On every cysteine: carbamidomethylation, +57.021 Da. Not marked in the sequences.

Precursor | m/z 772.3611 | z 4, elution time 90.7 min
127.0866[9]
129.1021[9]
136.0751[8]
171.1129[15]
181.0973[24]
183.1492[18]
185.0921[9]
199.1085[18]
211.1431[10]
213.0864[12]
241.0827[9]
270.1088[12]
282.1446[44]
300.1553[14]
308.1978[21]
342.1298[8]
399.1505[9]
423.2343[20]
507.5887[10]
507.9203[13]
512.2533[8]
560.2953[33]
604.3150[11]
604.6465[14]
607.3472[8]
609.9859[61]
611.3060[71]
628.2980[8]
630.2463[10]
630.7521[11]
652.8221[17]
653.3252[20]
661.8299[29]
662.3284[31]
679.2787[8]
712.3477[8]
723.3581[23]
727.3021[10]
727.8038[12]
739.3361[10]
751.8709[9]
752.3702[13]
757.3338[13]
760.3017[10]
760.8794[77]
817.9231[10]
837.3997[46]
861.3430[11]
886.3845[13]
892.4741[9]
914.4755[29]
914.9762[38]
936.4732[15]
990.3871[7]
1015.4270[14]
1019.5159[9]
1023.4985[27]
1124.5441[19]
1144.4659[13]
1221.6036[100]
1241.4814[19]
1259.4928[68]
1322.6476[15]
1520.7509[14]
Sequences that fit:
1. GPDETKEEEEDPPLPTTPTSVNYHFTR, 0.99
Intensity explained: 91% | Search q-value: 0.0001 | Protein match: S-adenosylmethionine-dependent nucleotide dehydratase RSAD2 (RSAD2, Q8WXG1) | Taxon: Homo sapiens | Measured neutral mass: 3085.415 Da
Assignments: 127.0866 a2+; 136.0751 imm(Y); 171.1129 int. PT-CO; 181.0973 int. PT-H2O; 183.1492 int. PL-CO; 185.0921 int. PD-CO; 199.1085 int. PT; 211.1431 int. PL; 213.0864 int. PD; 270.1088 b3+; 282.1446 int. PTT-H2O; 300.1553 int. PTT; 308.1978 int. PPL; 342.1298 int. PDE; 399.1505 b4+; 423.2343 y3+; 507.5887 y13+++; 507.9203 y13+++ isotope; 512.2533 y8++; 560.2953 y4+; 607.3472 int. PPLPTT; 609.9859 y16+++; 611.3060 y10++; 628.2980 b6+; 630.2463 b11++; 630.7521 b11++ isotope; 652.8221 y11-H2O++; 653.3252 y11-H2O++ isotope; 661.8299 y11++; 662.3284 y11++ isotope; 712.3477 y12++; 723.3581 y5+; 727.3021 b13++; 727.8038 b13++ isotope; 751.8709 y13-H2O++; 752.3702 y13-NH3++; 757.3338 b7+; 760.8794 y13++; 837.3997 y6+; 886.3845 b8+; 914.4755 y16++; 914.9762 y16++ isotope; 936.4732 y7+; 1015.4270 b9+; 1023.4985 y8+; 1124.5441 y9+; 1144.4659 b10+; 1221.6036 y10+; 1241.4814 b11-H2O+; 1259.4928 b11+; 1322.6476 y11+; 1520.7509 y13+

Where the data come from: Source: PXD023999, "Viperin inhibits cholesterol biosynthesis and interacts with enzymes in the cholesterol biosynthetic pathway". The material is from Homo sapiens. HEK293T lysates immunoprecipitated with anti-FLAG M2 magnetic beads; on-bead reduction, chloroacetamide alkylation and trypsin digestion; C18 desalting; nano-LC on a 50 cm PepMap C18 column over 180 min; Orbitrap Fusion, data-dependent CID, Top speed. Sample conditions: strain: HEK293T; material: cells; genotype: 3x-FLAG-viperin overexpression; treatment: anti-FLAG pull-down; extract: anti-FLAG immunoprecipitation. Digestion enzyme: trypsin. The fragmentation method was HCD, and the measurements were made on Orbitrap Fusion.